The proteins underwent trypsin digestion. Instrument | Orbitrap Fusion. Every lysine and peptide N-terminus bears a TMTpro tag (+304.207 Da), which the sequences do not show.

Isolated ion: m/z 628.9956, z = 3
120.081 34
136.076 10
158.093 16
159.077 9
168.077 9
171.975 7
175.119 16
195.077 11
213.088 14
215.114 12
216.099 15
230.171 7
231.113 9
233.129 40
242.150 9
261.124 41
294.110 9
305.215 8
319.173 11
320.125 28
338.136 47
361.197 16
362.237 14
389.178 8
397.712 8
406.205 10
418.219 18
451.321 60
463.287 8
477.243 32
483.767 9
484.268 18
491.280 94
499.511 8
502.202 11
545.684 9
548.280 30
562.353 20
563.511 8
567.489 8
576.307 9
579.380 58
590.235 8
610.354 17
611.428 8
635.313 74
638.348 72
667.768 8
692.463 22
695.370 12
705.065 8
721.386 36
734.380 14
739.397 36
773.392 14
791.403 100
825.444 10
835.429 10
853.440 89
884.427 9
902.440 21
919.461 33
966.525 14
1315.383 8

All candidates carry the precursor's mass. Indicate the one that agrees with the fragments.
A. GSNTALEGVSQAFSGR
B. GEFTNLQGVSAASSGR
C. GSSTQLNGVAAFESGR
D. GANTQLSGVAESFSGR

B, sequence GEFTNLQGVSAASSGR.

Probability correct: 99%
Ion assignments: 175.119 [y1 +R]; 319.173 [y3 +SG]; 406.205 [y4 +S]; 477.243 [y5 +A]; 548.280 [y6 +A]; 635.313 [y7 +S]; 734.380 [y8 +V]; 791.403 [y9 +G]; 919.461 [y10 +Q]; 362.237 [b1 +G]; 491.280 [b2 +E]; 638.348 [b3 +F]; 739.397 [b4 +T]; 853.440 [b5 +N]; 966.525 [b6 +L]; 158.093 [y1-NH3]; 215.114 [y2-NH3]; 389.178 [y4-NH3]; 773.392 [y9-H2O]; 902.440 [y10-NH3]; 721.386 [b4-H2O]; 835.429 [b5-H2O]; 463.287 [a2]; 610.354 [a3]; 825.444 [a5]; 159.077 [int. SA]; 216.099 [int. TN]; 242.150 [int. LQ]; 120.081 [immonium F]; 305.215 [whole tag]